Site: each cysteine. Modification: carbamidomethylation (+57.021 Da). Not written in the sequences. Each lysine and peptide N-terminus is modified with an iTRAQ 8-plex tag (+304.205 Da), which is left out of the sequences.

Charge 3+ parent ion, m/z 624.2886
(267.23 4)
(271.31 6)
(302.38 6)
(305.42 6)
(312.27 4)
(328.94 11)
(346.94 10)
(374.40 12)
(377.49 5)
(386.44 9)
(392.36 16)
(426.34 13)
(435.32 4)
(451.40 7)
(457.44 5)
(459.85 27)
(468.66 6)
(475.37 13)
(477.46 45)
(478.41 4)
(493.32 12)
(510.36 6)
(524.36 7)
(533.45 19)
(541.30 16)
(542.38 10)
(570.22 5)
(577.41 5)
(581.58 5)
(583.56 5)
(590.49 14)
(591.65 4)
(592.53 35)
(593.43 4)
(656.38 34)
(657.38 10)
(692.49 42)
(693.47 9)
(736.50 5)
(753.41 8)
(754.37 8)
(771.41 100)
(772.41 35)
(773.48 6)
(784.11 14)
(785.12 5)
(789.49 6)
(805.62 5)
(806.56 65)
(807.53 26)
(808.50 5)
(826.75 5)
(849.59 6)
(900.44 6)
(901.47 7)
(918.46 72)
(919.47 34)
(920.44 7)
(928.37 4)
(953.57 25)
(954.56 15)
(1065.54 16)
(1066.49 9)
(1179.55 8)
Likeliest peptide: STQANFFDDDNHR
Confidence: confident, 99%
Lower-ranked matches: nothing close
Modified residues: only the fixed ones
Calculated monoisotopic mass: 1869.8549 Da
Precursor error: -5.8 ppm
Share of listed intensity explained: 79%
Bonds covered: 10 of 12
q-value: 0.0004
Source protein: Serine/threonine-protein kinase SMG1 (Smg1, A0A8I6GK52)
Residues: 3000-3012
Measured neutral mass: 1869.844 Da
Fragment annotation: {"271.31": "y(4)++", "312.27": "y(2)", "328.94": "y(5)++", "346.94": "b(4)++", "386.44": "y(6)++", "392.36": "b(1)", "426.34": "y(3)", "459.85": "y(7)++", "475.37": "b(2)-H2O", "477.46": "b(6)++", "493.32": "b(2)", "533.45": "y(8)++", "541.30": "y(4)", "590.49": "y(9)++", "656.38": "y(5)", "657.38": "y(5) 13C", "692.49": "b(4)", "693.47": "b(4) 13C", "753.41": "y(6)-H2O", "754.37": "y(6)-NH3", "771.41": "y(6)", "772.41": "y(6) 13C", "789.49": "b(5)-NH3", "806.56": "b(5)", "807.53": "b(5) 13C", "900.44": "y(7)-H2O", "901.47": "y(7)-NH3", "918.46": "y(7)", "919.47": "y(7) 13C", "953.57": "b(6)", "954.56": "b(6) 13C", "1065.54": "y(8)", "1066.49": "y(8) 13C", "1179.55": "y(9)"}

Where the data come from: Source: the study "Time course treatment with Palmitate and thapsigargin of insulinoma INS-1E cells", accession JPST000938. Biological source: Rattus rattus. Conditions of this sample: material: INS-1E insulinoma cells; strain: INS-1E. Protease: trypsin. Data were collected with CID fragmentation on LTQ Orbitrap Velos. Fragment m/z values are accurate only to about 0.5.